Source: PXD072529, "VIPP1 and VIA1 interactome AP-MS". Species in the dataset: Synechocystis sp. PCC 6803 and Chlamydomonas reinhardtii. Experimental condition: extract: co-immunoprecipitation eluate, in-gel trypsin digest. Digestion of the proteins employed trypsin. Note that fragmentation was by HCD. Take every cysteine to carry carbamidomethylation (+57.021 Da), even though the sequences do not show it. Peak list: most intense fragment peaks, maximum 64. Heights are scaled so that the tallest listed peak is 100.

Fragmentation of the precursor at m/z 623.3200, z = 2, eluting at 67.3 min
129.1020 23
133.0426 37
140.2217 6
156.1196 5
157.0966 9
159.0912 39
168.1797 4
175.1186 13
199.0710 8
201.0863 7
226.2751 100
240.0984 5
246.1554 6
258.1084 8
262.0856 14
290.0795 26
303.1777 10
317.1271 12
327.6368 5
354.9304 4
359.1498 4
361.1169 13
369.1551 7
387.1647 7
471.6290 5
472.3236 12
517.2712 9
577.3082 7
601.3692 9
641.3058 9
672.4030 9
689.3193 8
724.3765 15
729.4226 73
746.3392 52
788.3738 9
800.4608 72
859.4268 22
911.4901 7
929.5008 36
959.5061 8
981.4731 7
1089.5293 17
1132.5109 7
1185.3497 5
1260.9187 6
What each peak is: 129.1020 (a2); 133.0426 (imm(C(cam))); 157.0966 (b2); 175.1186 (y1); 240.0984 (internal-EAG-H2O); 246.1554 (y2); 258.1084 (internal-EAG); 317.1271 (b3); 361.1169 (internal-CEA); 472.3236 (y4); 601.3692 (y5); 672.4030 (y6); 729.4226 (y7); 800.4608 (y8); 911.4901 (y9-H2O); 929.5008 (y9); 1089.5293 (y10)
Shortlist:
  GVCEAGAELLAR (very likely, 90%)
PTMs: only the fixed ones
Elemental formula: C51H88N16O18S
Precursor error: +5.7 ppm
Cleavages seen: 9 of 11
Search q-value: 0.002
Species: Chlamydomonas reinhardtii